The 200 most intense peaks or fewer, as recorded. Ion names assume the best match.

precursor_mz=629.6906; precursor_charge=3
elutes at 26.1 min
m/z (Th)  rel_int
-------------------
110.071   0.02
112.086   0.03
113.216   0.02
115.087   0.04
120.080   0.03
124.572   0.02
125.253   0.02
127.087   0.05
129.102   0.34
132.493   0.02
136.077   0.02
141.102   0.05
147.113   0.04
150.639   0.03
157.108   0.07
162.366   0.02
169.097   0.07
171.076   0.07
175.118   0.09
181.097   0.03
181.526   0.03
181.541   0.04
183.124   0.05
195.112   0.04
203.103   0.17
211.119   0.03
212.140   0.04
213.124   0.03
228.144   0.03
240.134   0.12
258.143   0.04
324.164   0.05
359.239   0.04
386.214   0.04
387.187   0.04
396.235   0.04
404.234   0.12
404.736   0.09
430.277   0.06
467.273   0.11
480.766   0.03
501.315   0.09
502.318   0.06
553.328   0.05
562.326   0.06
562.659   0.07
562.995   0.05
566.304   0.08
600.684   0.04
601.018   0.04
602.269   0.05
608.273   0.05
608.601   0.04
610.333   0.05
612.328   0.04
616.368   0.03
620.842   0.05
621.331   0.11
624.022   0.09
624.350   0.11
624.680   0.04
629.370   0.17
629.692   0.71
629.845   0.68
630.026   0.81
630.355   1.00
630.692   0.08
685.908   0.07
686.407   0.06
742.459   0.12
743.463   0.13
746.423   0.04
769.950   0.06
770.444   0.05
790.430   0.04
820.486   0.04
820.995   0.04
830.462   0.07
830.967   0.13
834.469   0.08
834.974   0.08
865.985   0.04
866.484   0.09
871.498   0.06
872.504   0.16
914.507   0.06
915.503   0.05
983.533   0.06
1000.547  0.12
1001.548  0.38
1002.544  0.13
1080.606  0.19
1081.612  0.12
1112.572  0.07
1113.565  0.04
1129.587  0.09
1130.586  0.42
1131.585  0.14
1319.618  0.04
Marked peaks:
203.103 → y2
1080.606 → y10
746.423 → y14++
830.462 → y16++
865.985 → y17++
228.144 → b2
396.235 → b4
467.273 → b5
404.234 → b8++
616.368 → b12++
211.119 → b2-NH3
790.430 → b8-NH3
685.908 → b13-NH3++
769.950 → b15-NH3++
834.469 → b16-NH3++
629.692 → prec+++
240.134 → internal APA
112.086 → imm(R-NH3)
404.736 → b8++ M+1
630.026 → prec+++ M+1
630.355 → prec+++ M+2
630.692 → prec+++ M+3
686.407 → b13-NH3++ M+1
830.967 → y16++ M+1
834.974 → b16-NH3++ M+1
1081.612 → y10 M+1
Putative IDs:
* RAPAAPSRPTIIRPAEPS (90%)
Calculated mass: 1886.0486 Da
Precursor mass error: +0.7 ppm
Share of listed intensity explained: 42%
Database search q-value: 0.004
Protein match: Dynamin-2 (Dnm2, P39054)
Residues: 850-867
Precursor neutral mass: 1886.050 Da

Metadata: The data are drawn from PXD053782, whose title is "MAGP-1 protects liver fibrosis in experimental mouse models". Taxon: Mus musculus. The sample: material: liver extracellular matrix scaffold; genotype: wild type (Mfap2+/+ littermate); treatment: carbon tetrachloride (CCl4) injection; time: 8 weeks of CCl4; extract: decellularized insoluble matrix, in-solution digest. Digestion of the proteins employed trypsin. Fragmentation: HCD; instrument: LTQ Orbitrap Elite.